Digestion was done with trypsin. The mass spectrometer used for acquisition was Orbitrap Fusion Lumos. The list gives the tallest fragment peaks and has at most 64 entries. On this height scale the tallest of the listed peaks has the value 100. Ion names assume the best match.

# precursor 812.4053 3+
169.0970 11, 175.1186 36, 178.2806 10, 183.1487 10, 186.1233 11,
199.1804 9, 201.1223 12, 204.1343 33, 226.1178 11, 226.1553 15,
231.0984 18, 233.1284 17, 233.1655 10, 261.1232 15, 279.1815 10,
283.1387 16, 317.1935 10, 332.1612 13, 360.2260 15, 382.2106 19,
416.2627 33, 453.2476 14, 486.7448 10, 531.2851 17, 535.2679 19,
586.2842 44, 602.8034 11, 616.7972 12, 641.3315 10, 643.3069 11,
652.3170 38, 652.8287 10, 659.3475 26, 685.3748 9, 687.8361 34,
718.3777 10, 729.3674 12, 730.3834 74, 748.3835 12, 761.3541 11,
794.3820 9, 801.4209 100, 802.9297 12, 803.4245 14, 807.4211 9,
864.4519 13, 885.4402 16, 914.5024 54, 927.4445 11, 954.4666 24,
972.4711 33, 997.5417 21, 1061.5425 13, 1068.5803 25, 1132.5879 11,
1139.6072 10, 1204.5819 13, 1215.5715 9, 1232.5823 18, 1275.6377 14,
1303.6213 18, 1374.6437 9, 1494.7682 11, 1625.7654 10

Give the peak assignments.
y1 = 175.1186, y3 = 317.1935, y4 = 416.2627, y5 = 531.2851, y6 = 659.3475, y7 = 730.3834, y8 = 801.4209, y9 = 914.5024, y10 = 1061.5425, y11 = 1132.5879, b8 = 885.4402, b9 = 972.4711, b9++ = 486.7448, b10++ = 535.2679, b11 = 1232.5823, b11++ = 616.7972, b12 = 1303.6213, b12++ = 652.3170, b13++ = 687.8361, b14++ = 761.3541, y6-H2O = 641.3315, y10-CH4SO = 997.5417, y11-CH4SO = 1068.5803, b9-H2O = 954.4666, b11-NH3 = 1215.5715, b12-H2O++ = 643.3069, a12 = 1275.6377, internal PY-CO = 233.1284, internal PY = 261.1232, internal PYA = 332.1612

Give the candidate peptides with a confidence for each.
VKADRDEASPYAAM(ox)LAAQDVAAR (0.99)

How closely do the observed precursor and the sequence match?
The theoretical m/z is 812.4043, which gives an error of +1.2 ppm.

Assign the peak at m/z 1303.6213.
For m/z 1303.6213, the assignment is b12: the first 12 residues (VKADRDEASPYA), charge 1+.

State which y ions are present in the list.
y1, y3, y4, y5, y6, y7, y8, y9, y10 and y11.